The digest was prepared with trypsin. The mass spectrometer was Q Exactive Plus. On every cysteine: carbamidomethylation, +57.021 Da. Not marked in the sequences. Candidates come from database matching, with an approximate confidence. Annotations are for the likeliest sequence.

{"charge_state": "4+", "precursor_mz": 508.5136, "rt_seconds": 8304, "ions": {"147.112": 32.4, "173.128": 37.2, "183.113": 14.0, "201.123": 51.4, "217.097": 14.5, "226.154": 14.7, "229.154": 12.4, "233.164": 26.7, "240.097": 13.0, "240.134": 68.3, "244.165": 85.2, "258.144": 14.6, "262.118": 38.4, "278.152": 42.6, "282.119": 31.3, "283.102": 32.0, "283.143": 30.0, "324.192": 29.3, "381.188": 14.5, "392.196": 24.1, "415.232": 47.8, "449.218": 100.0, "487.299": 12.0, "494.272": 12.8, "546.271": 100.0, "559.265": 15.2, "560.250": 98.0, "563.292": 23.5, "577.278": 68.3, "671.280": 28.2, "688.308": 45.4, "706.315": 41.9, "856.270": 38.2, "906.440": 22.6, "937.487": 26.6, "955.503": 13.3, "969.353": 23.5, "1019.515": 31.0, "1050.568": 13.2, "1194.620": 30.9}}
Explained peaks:
147.112  y1
278.152  y2
392.196  y3
449.218  y4
577.278  y5
706.315  y6
906.440  y8
1019.515  y9
258.144  b3
560.250  y5-17
688.308  y6-18
240.134  b3-18
1194.620  b12-18
173.128  internal SI-28
183.113  internal SI-18
201.123  internal SI
262.118  internal FN
282.119  internal GSH
381.188  internal GSHV
Best candidate: GSIFNLGSHVLSLEQGNMK (0.99)
Modified residues: none
Theoretical neutral mass: 2030.0255 Da
Backbone bonds with an ion: 9 of 18
Residues whose order the peaks leave open: G1-I3, F4-V10, S12-L13